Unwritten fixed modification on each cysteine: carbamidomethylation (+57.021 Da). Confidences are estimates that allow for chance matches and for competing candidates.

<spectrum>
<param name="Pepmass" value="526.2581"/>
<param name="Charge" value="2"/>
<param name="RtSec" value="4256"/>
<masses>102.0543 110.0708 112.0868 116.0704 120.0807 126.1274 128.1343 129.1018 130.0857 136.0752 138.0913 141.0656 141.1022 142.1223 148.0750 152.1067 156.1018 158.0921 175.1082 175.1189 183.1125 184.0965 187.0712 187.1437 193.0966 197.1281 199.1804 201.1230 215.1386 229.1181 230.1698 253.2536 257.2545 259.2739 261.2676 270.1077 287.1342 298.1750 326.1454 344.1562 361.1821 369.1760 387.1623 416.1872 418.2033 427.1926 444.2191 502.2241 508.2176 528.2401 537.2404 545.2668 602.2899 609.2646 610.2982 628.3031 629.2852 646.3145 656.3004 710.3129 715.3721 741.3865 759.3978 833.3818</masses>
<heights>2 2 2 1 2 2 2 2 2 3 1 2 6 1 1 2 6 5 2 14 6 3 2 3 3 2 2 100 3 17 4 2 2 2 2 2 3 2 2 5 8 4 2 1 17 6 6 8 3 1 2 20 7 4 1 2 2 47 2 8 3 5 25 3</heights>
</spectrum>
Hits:
  DLLTTM(ox)GER, 0.99
Molecular formula: C42H74N12O17S
Theoretical neutral mass: 1050.5016 Da
Bonds covered: 6 of 8
Protein match: Myosin regulatory light chain 12 (MGAL_10B075508, A0A8B6H870)
Protein positions: 125-133
Species: Mytilus galloprovincialis
Precursor neutral mass: 1050.502 Da
Order taken from the database: D1-L2, G7-E8
What each peak is: imm E 102.0543 | imm R-NH3 112.0868 | y1-NH3+ 158.0921 | y1+ 175.1189 | int(GE) 187.0712 | int(LT-CO) 187.1437 | int(LT-H2O) 197.1281 | a2+ 201.1230 | int(LT) 215.1386 | b2+ 229.1181 | y2-NH3+ 287.1342 | y3-NH3+ 344.1562 | y3+ 361.1821 | y4-CH4SO+ 444.2191 | y4+ 508.2176 | y5-CH4SO+ 545.2668 | y5+ 609.2646 | y6-CH4SO+ 646.3145 | y6+ 710.3129 | y7-CH4SO+ 759.3978

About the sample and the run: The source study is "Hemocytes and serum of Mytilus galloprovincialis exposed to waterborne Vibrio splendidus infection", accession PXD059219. organism=Mytilus galloprovincialis. Sample conditions: run type: fraction series; material: hemocytes; tmt mix: 5 control and 5 Vibrio splendidus infected pools; fraction: high pH fraction 1. Protease: trypsin. Source instrument: LTQ Orbitrap Elite.